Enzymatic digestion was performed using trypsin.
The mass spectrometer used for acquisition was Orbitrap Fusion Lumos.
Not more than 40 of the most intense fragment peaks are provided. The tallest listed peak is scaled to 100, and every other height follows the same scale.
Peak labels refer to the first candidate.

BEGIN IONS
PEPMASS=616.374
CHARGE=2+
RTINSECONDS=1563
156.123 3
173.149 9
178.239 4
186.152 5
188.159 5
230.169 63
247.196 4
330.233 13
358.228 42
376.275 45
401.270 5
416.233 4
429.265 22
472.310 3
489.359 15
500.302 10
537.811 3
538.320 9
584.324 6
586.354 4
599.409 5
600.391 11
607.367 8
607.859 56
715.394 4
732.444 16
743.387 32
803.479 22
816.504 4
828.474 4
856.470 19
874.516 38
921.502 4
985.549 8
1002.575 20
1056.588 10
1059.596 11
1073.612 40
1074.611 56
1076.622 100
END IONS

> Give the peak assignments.
376.275 y1 +K[+229.1629]
489.359 y2 +I
732.444 y4 +DQ
803.479 y5 +A
874.516 y6 +A
358.228 b1 +[+229.1629]-Q
429.265 b2 +A
500.302 b3 +A
743.387 b5 +DQ
856.470 b6 +I
599.409 y3-H2O
600.391 y3-NH3
330.233 a1
401.270 a2
472.310 a3
715.394 a5
828.474 a6
607.367 parent-H2O^2
607.859 parent-NH3^2
230.169 intact tag

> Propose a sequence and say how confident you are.
* [+229.1629]-QAADQIK[+229.1629]: confident, 98%

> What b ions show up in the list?
b1, b2, b3, b5 and b6.

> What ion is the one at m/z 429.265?
The ion b2 gives the peak at m/z 429.265; it corresponds to the first 2 residues (QA), charge 1+.

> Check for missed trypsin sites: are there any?
There are none.